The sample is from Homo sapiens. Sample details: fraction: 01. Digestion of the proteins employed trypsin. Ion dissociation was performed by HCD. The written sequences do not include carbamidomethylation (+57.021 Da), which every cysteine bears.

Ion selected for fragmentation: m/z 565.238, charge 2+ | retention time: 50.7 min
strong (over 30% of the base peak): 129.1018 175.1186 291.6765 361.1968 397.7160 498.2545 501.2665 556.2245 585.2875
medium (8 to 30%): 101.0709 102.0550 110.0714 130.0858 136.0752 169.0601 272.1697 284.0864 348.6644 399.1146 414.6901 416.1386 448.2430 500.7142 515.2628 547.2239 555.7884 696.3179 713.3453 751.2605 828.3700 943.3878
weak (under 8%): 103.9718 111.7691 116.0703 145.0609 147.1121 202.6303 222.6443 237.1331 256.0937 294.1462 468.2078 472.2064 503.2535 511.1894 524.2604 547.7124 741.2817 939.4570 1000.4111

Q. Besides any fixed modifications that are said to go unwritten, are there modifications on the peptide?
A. No modification to report.

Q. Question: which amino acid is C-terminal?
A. Arginine (R)

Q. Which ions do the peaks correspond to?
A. 556.2245: p-H2O 2+, 175.1186: y1, 585.2875: y4, 361.1968: y2, 498.2545: y3, 110.0714: immonium H, 500.7142: y8 2+, 713.3453: y5, 399.1146: b4-H2O, 169.0601: b2-H2O, 101.0709: immonium Q, 102.0550: a1, 414.6901: y6 2+, 828.3700: y6, 284.0864: b3-H2O, 416.1386: internal GDDQ, 348.6644: y5-NH3 2+, 696.3179: y5-NH3, 751.2605: b7-H2O, 1000.4111: y8, 472.2064: y7 2+

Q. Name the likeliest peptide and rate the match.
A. {"EGDDQSHWR": "99%"}

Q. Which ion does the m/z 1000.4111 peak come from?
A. That peak, m/z 1000.4111, is y8: the last 8 residues (GDDQSHWR), charge 1+.

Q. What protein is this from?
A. Carbonic anhydrase 9 (CA9, Q16790), residues 134 to 142.

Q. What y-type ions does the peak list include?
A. y1, y2, y3, y4, y5, y6, y7 and y8.

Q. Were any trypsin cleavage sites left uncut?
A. There are none.